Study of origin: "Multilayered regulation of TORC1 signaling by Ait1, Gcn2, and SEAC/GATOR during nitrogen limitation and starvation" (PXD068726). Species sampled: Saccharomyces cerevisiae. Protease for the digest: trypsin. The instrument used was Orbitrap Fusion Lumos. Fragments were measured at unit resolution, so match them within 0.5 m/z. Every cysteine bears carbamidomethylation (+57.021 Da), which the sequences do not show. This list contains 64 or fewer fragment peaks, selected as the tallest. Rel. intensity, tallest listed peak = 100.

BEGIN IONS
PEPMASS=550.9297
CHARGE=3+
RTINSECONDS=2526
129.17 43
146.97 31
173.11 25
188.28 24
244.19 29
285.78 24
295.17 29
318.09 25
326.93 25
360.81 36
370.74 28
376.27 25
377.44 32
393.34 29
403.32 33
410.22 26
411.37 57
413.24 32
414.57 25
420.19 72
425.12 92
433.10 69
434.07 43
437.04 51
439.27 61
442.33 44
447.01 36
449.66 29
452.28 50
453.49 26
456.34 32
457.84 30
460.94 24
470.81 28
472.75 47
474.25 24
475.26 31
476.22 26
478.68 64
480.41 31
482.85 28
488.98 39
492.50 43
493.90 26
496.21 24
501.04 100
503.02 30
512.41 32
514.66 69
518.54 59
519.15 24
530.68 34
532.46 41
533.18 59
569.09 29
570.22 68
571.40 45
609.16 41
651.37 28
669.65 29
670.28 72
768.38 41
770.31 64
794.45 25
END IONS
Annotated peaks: 433.10 = y4 | 570.22 = y5 | 770.31 = y7 | 518.54 = parent-H3PO4+++ | 442.33 = y8++ | 492.50 = b10-H3PO4++ | 768.38 = b7 | 146.97 = y1 | 482.85 = b9-H2O++ | 651.37 = y6-H2O | 318.09 = y3 | 285.78 = y5++
Possible sequences: {"ARTT(ph)SGNLTVHDGNK": "35%", "ART(ph)TSGNLTVHDGNK": "35%", "ARTTS(ph)GNLTVHDGNK": "25%"}
Protein's organism: Saccharomyces cerevisiae | Measured neutral mass: 1649.767 Da